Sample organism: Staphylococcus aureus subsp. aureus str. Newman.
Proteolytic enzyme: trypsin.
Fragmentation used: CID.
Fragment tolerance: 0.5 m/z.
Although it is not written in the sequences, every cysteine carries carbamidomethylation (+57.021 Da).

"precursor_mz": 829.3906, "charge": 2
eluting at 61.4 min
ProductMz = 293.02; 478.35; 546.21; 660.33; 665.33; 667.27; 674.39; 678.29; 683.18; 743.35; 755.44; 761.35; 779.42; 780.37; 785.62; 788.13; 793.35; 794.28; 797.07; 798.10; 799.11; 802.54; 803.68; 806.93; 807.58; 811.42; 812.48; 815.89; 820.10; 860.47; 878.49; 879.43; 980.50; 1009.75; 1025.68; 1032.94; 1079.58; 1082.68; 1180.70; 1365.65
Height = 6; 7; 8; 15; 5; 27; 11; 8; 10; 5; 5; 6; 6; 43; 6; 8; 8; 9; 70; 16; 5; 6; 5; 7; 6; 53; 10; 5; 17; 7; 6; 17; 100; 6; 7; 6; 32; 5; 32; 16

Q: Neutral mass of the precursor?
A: 1656.767 Da, from (m/z − 1.00728) × 2.

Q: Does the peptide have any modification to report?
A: No, there is none to report.

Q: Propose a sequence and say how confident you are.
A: YEGQTVTVLCEGSSK
Estimated confidence: very high, 99%

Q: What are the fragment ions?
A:
y6	667.27
y7	780.37
y8	879.43
y9	980.50
y10	1079.58
y11	1180.70
y13	1365.65
y13 2+	683.18
b2	293.02
b4	478.35
b6	678.29
b7	779.42
b8	878.49
y13-H2O 2+	674.39
b6-H2O	660.33
b7-H2O	761.35
b8-H2O	860.47

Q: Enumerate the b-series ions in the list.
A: b2, b4, b6, b7 and b8.